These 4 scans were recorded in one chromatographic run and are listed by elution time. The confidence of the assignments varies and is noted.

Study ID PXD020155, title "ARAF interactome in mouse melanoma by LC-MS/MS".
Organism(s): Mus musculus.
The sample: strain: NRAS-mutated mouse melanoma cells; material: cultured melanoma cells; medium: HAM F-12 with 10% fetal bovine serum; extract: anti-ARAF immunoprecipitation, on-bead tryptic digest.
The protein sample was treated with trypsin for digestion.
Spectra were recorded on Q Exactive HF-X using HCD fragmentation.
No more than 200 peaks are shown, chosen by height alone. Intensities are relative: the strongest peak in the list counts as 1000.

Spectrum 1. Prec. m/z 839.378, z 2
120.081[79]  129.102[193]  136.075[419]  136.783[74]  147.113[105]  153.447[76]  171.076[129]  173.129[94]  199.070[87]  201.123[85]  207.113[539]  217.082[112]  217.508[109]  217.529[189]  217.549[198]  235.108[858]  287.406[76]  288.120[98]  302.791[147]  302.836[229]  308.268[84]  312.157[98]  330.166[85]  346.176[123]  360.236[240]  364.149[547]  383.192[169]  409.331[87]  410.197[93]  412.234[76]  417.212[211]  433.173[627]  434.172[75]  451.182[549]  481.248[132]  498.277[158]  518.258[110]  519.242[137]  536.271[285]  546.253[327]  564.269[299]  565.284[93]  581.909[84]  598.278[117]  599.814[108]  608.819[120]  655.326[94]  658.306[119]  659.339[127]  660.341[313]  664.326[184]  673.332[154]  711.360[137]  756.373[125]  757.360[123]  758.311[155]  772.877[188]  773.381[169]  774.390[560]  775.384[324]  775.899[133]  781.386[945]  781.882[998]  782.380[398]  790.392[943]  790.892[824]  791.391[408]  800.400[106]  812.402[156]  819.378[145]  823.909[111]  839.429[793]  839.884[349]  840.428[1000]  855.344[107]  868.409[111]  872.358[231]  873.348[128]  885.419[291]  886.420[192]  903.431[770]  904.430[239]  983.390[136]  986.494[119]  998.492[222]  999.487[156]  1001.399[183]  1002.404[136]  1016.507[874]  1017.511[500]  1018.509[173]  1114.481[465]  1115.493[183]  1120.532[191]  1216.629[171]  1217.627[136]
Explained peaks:
* 147.113 = y_1 +K
* 360.236 = y_3 +GR
* 758.311 = y_7
* 872.358 = y_8 +N
* 1001.399 = y_9 +E
* 1114.481 = y_10 +L
* 235.108 = b_2 +YA
* 364.149 = b_3 +E
* 451.182 = b_4 +S
* 564.269 = b_5 +I
* 129.102 = y_1-H2O
* 660.341 = y_7-H3PO4
* 774.390 = y_8-H3PO4
* 855.344 = y_8-NH3
* 903.431 = y_9-H3PO4
* 983.390 = y_9-H2O
* 1016.507 = y_10-H3PO4
* 1216.629 = y_12-H3PO4
* 608.819 = y_12-H3PO4++
* 673.332 = y_13-H3PO4++
* 433.173 = b_4-H2O
* 546.253 = b_5-H2O
* 659.339 = b_6-H2O
* 207.113 = a_2
* 536.271 = a_5
* 790.392 = p-H3PO4++
* 173.129 = int SI-CO
* 199.070 = int ES-H2O
* 201.123 = int SI
* 217.082 = int ES
* 288.120 = int AES
* 312.157 = int ESI-H2O
* 330.166 = int ESI
* 136.075 = Y immonium
* 434.172 = b_4-H2O 13C
* 790.892 = p-H3PO4++ 13C
* 791.391 = p-H3PO4++ 13C2
* 904.430 = y_9-H3PO4 13C
* 1002.404 = y_9 13C
* 1017.511 = y_10-H3PO4 13C
* 1018.509 = y_10-H3PO4 13C2
* 1115.493 = y_10 13C
* 1217.627 = y_12-H3PO4 13C
Hits:
- YAESILENGSSS[+79.9663]GRK, 65%
- YAESILENGSS[+79.9663]SGRK, 20%
- YAESILENGS[+79.9663]SSGRK, 10%
Source protein: HECT domain E3 ubiquitin protein ligase 4 (Hectd4, E9Q2E4)

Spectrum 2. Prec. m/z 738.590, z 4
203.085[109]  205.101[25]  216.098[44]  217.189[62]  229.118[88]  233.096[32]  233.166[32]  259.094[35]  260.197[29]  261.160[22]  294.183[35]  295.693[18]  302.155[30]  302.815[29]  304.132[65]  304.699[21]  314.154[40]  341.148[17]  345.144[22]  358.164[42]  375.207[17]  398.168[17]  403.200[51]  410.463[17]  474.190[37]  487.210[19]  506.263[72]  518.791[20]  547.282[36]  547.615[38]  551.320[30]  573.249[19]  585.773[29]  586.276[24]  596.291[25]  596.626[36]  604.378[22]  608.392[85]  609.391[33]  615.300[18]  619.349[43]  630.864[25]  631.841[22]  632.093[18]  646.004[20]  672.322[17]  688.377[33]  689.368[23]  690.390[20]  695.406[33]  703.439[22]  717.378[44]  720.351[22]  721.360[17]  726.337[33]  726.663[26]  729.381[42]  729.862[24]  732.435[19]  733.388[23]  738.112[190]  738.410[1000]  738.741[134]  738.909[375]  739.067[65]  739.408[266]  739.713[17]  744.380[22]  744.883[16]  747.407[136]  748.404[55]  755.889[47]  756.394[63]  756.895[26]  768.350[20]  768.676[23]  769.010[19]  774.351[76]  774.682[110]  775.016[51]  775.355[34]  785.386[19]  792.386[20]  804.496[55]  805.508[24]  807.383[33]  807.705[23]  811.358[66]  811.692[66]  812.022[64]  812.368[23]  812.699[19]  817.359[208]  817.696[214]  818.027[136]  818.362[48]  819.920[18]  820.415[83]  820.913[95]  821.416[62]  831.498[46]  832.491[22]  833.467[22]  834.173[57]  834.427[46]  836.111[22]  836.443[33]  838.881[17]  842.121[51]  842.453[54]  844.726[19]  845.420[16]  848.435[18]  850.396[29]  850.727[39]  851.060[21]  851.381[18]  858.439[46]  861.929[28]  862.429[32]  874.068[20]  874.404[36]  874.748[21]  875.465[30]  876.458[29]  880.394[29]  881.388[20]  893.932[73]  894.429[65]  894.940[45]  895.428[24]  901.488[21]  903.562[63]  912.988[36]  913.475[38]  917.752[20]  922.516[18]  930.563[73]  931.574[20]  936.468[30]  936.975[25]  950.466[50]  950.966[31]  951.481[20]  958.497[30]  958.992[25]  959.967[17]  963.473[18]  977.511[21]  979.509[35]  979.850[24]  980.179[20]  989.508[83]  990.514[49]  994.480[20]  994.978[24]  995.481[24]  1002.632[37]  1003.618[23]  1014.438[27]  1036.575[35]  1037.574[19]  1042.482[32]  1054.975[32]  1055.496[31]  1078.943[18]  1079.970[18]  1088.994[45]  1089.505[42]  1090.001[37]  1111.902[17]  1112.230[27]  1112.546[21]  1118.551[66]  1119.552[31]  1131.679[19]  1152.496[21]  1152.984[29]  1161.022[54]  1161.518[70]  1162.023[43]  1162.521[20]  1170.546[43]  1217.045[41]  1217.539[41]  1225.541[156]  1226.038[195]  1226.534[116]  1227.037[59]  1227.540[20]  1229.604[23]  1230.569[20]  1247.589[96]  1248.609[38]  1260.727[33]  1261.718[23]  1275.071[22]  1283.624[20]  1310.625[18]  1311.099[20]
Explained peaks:
* 294.183 = y_2 +FK
* 551.320 = y_4 +KE
* 688.377 = y_5 +H
* 901.488 = y_7 +NV
* 1054.975 = y_15++
* 1225.541 = y_18++ +PED
* 817.359 = y_18+++
* 1275.071 = y_19++ +V
* 850.396 = y_19+++
* 874.068 = y_20+++ +A
* 917.752 = y_21+++ +M
* 403.200 = b_4
* 314.154 = b_3-H2O
* 375.207 = a_4
* 817.696 = y_18+++ 13C
* 818.027 = y_18+++ 13C2
* 818.362 = y_18+++ 13C3
* 850.727 = y_19+++ 13C
* 851.060 = y_19+++ 13C2
* 874.404 = y_20+++ 13C
* 1226.038 = y_18++ 13C
* 1226.534 = y_18++ 13C2
* 1227.037 = y_18++ 13C3
Hits:
- VTMAVPEDLREAC[+305.0682]SNENVHKEFK, 35%

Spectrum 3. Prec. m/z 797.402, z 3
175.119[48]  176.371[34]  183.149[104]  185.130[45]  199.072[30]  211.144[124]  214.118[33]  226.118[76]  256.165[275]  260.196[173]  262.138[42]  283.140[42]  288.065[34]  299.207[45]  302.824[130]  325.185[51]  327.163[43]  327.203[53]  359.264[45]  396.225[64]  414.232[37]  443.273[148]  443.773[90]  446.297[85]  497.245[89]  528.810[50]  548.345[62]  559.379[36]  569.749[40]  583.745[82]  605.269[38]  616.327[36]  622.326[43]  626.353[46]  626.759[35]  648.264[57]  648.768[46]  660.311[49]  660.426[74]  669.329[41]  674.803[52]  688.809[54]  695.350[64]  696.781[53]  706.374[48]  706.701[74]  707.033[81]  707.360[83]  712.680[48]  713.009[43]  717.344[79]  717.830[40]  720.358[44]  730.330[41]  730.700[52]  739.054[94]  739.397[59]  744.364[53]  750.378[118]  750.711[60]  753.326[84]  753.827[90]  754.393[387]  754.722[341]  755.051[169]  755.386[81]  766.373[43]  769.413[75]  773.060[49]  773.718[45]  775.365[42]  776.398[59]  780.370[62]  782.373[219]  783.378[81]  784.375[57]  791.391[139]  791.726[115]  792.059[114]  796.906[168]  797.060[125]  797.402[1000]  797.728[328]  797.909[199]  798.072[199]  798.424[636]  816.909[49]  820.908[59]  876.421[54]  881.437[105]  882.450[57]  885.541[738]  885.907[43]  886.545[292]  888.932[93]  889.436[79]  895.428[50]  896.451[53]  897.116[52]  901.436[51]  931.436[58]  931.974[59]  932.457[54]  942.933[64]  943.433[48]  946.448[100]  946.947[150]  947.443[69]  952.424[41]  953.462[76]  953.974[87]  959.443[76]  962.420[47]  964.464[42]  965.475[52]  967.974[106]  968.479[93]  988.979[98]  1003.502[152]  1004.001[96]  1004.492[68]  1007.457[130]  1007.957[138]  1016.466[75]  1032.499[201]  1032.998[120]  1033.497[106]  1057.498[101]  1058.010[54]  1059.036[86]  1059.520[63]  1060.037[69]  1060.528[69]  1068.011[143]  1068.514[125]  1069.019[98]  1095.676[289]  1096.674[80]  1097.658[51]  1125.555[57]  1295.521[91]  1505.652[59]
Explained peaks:
* 260.196 = y_2 +LK
* 359.264 = y_3 +V
* 446.297 = y_4 +S
* 559.379 = y_5 +L
* 660.426 = y_6 +T
* 885.541 = y_8 +PQ
* 443.273 = y_8++
* 1095.676 = y_10 +PL
* 548.345 = y_10++
* 820.908 = y_12++ +C[+305.0682]H
* 953.462 = y_14++ +HQ
* 988.979 = y_15++ +A
* 1032.499 = y_16++ +S
* 1068.011 = y_17++ +A
* 773.718 = y_19+++ +AL
* 256.165 = b_3 +AAL
* 327.203 = b_4 +A
* 414.232 = b_5 +S
* 622.326 = b_7 +AH
* 750.378 = b_8 +Q
* 1295.521 = b_10 +C[+305.0682]H
* 648.264 = b_10++
* 696.781 = b_11++ +P
* 1505.652 = b_12 +L
* 753.326 = b_12++
* 1016.466 = b_17++
* 876.421 = y_13-NH3++
* 1059.520 = y_17-NH3++
* 396.225 = b_5-H2O
* 1007.457 = b_17-H2O++
* 1057.498 = b_18-NH3++
* 299.207 = a_4
* 791.391 = p-H2O+++
* 797.402 = p+++
* 183.149 = int PL-CO
* 211.144 = int PL
* 226.118 = int PQ
* 327.163 = int PQT
* 626.353 = int PQTLSV
* 443.773 = y_8++ 13C
* 648.768 = b_10++ 13C
* 753.827 = b_12++ 13C
* 791.726 = p-H2O+++ 13C
* 792.059 = p-H2O+++ 13C2
* 886.545 = y_8 13C
* 1007.957 = b_17-H2O++ 13C
* 1032.998 = y_16++ 13C
* 1033.497 = y_16++ 13C2
* 1068.514 = y_17++ 13C
* 1069.019 = y_17++ 13C2
* 1096.674 = y_10 13C
Hits:
- AALASAHQC[+305.0682]HPLPQTLSVLK, 85%
Matched intensity: 46% | Source protein: Uridine-cytidine kinase-like 1 (Uckl1, Q91YL3) | Stretches of unproven order: A2-L3, C9-H10, P13-Q14, L19-K20

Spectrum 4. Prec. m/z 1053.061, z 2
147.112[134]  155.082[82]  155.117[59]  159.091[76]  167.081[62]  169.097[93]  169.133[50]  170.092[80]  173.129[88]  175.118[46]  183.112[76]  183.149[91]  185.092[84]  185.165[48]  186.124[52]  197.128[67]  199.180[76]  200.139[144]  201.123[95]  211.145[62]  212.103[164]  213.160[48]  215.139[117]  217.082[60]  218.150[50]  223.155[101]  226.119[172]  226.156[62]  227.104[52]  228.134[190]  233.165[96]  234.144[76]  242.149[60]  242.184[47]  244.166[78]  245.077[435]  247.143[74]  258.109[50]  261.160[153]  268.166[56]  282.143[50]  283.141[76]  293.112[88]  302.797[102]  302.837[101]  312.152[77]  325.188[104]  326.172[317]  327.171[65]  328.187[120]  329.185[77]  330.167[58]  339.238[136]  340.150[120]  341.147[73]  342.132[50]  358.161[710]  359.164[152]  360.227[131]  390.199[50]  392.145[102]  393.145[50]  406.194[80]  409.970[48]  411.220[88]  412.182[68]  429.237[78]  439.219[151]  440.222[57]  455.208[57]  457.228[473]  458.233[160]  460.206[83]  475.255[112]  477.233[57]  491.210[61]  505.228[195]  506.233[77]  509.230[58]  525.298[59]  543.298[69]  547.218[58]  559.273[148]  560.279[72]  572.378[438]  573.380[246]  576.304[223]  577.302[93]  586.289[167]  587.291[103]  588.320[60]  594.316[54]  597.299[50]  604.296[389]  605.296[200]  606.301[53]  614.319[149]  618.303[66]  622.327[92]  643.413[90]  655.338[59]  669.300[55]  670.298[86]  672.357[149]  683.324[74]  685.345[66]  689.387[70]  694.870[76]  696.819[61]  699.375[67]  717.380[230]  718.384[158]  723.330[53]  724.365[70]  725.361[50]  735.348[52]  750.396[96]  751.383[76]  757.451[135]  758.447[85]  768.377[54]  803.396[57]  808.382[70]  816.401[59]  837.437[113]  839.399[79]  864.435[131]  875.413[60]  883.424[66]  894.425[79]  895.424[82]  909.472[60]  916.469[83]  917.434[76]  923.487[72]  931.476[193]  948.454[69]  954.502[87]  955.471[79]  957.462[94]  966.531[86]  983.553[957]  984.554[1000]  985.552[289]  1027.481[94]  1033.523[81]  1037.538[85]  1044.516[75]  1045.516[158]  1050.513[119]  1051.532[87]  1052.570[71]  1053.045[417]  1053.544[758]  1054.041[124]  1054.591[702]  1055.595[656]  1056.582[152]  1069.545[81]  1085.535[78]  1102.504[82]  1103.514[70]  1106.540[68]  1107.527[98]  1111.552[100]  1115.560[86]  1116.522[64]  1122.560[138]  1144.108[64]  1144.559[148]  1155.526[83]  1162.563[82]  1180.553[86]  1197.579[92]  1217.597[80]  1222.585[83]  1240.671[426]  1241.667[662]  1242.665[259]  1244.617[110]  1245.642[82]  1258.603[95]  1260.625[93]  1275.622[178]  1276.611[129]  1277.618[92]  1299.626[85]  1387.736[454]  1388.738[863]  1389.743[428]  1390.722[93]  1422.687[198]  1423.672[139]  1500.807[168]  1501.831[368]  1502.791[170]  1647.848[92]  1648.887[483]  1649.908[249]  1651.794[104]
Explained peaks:
* 147.112 = y_1 +K
* 234.144 = y_2 +S
* 572.378 = y_5 +PLK
* 643.413 = y_6 +A
* 757.451 = y_7 +N
* 983.553 = y_9 +PE
* 1240.671 = y_11 +WA
* 1387.736 = y_12 +F
* 1500.807 = y_13 +I
* 245.077 = b_2 +ED
* 358.161 = b_3 +L
* 457.228 = b_4 +V
* 604.296 = b_5 +F
* 717.380 = b_6 +I
* 864.435 = b_7 +F
* 1050.513 = b_8 +W
* 966.531 = y_9-NH3
* 340.150 = b_3-H2O
* 439.219 = b_4-H2O
* 586.289 = b_5-H2O
* 699.375 = b_6-H2O
* 217.082 = a_2
* 330.167 = a_3
* 576.304 = a_5
* 689.387 = a_6
* 283.141 = int NAP
* 328.187 = int DLV
* 339.238 = int PLK
* 341.147 = int PEN
* 360.227 = int LVF
* 412.182 = int APEN
* 475.255 = int DLVF
* 509.230 = int PENAP
* 159.091 = W immonium
* 359.164 = b_3 13C
* 440.222 = b_4-H2O 13C
* 458.233 = b_4 13C
* 573.380 = y_5 13C
* 577.302 = a_5 13C
* 587.291 = b_5-H2O 13C
* 605.296 = b_5 13C
* 606.301 = b_5 13C2
* 718.384 = b_6 13C
* 758.447 = y_7 13C
* 984.554 = y_9 13C
* 985.552 = y_9 13C2
* 1241.667 = y_11 13C
* 1242.665 = y_11 13C2
* 1388.738 = y_12 13C
* 1389.743 = y_12 13C2
Hits:
- EDLVFIFWAPENAPLKSK selected as M+1, 99%
Matched intensity: 43% | Source protein: Cofilin-1 (Cfl1, P18760) | Stretches of unproven order: E1-D2, P10-E11, P14-K16